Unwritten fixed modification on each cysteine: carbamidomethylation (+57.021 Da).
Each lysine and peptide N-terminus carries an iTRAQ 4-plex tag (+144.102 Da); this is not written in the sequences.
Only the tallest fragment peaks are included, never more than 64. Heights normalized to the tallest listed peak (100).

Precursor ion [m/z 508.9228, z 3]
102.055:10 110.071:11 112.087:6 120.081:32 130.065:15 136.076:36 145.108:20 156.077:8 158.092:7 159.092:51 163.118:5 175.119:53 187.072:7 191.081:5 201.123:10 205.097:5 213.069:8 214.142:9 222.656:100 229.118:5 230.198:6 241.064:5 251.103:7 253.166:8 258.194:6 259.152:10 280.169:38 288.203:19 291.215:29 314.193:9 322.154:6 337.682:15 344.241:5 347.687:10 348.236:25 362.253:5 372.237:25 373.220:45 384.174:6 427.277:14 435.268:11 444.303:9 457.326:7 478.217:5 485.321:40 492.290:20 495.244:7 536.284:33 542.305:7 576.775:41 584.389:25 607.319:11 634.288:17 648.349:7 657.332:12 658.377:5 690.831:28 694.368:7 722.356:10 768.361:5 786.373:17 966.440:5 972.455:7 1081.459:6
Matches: {"LDYWEDDLRR": "high, 99%"}
PTMs: only the fixed ones
Share of listed intensity explained: 59%
Cleavages seen: 8 of 9
Measured neutral mass: 1523.747 Da
Assigned peaks:
  222.656 y3++
  175.119 y1
  159.092 imm(W)
  373.220 b2
  576.775 y8++
  280.169 y4++
  136.076 imm(Y)
  536.284 b3
  145.108 tag ion
  634.288 y9++
  786.373 y6-NH3
  337.682 y5++
  427.277 y3-NH3
  657.332 y5-NH3
  102.055 imm(E)
  201.123 int DL-CO
  722.356 b4
  314.193 y2-NH3
  444.303 y3
  214.142 y3-NH3++
  495.244 y7++
  542.305 y4-NH3
  694.368 a4
  972.455 y7-NH3
  158.092 y1-NH3
  258.194 b1
  112.087 imm(R-NH3)
  230.198 a1
  1081.459 b7
  229.118 int DL
  966.440 b6

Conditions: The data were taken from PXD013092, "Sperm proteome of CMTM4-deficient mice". This one is from Mus musculus. Sample conditions: material: sperm; itraq mix: Cmtm4 knockout and wild type. Protease: trypsin. The mass spectrometer used for acquisition was Q Exactive.